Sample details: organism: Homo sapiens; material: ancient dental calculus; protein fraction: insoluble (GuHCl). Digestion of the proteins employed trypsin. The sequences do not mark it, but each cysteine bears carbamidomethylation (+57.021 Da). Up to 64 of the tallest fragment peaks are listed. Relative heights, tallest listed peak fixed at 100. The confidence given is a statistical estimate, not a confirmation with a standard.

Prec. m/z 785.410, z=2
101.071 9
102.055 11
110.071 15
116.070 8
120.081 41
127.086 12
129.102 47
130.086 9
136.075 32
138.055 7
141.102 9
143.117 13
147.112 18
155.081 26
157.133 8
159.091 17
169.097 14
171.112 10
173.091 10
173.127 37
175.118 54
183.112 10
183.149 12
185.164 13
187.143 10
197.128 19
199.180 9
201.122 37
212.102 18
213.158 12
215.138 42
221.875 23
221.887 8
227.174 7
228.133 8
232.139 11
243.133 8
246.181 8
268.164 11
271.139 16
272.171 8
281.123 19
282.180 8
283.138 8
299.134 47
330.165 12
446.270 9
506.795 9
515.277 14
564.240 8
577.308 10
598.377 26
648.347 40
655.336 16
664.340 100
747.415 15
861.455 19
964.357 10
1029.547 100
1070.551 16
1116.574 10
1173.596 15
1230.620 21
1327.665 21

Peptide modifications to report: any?
No modification to report.

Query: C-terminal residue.
R = arginine.

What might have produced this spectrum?
EIPGGSPANVAMTLGR
Est. probability: 99%

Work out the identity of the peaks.
102.055 (a1), 127.086 (internal PG-CO), 141.102 (internal PA-CO), 143.117 (internal VA-CO), 155.081 (internal PG), 169.097 (internal PA), 171.112 (internal VA), 175.118 (y1), 212.102 (internal PGG), 215.138 (a2), 232.139 (y2), 243.133 (b2), 268.164 (internal IPG), 283.138 (internal PAN), 299.134 (internal PGGS), 446.270 (y4), 515.277 (y10^2), 577.308 (y5), 648.347 (y6), 655.336 (y14-H2O^2), 664.340 (y14^2), 747.415 (y7), 861.455 (y8), 1029.547 (y10), 1116.574 (y11), 1173.596 (y12), 1230.620 (y13), 1327.665 (y14)

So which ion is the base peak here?
The ion at m/z 664.340 is y14^2, corresponding to the last 14 residues (PGGSPANVAMTLGR), charge 2+.

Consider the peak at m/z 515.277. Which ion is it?
Peak at m/z 515.277, assigned y10^2: the last 10 residues (PANVAMTLGR), charge 2+.

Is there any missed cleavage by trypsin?
No site was missed.